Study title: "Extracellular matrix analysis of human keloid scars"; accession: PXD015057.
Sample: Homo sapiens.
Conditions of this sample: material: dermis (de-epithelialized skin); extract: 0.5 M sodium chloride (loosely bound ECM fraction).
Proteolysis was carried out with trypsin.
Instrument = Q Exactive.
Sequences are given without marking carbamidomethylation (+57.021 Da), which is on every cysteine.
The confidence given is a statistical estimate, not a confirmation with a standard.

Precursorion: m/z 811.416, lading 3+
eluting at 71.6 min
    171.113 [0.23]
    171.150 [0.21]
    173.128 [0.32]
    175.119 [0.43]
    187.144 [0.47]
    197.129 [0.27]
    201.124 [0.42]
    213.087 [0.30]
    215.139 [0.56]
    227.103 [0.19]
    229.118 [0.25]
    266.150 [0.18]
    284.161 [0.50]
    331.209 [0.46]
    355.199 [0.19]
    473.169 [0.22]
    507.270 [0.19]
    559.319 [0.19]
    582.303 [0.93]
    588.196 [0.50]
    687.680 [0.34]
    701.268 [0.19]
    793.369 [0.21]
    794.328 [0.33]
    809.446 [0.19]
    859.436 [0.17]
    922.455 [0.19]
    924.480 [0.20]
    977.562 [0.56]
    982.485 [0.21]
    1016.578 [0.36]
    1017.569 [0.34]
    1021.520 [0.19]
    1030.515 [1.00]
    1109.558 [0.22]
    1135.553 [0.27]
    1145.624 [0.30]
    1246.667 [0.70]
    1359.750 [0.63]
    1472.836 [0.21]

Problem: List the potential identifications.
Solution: ITSAPDMEDILTESEIKLDGVR (0.99)

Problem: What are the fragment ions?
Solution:
175.119,y1+
187.144,a2+
197.129,b2-H2O+
201.124,DI-CO internal
213.087,PD internal
215.139,b2+
229.118,DI internal
284.161,b3-H2O+
331.209,y3+
355.199,b4-H2O+
473.169,PDME internal
559.319,y5+
588.196,PDMED internal
924.480,y16++
1016.578,y9+
1021.520,y18-H2O++
1030.515,y18++
1109.558,y20++
1145.624,y10+
1246.667,y11+
1359.750,y12+
1472.836,y13+

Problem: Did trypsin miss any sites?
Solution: The chain stayed uncut after K17, which makes 1.

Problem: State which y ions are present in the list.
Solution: y1, y3, y5, y9, y10, y11, y12, y13, y16, y18 and y20.

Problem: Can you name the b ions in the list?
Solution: b2.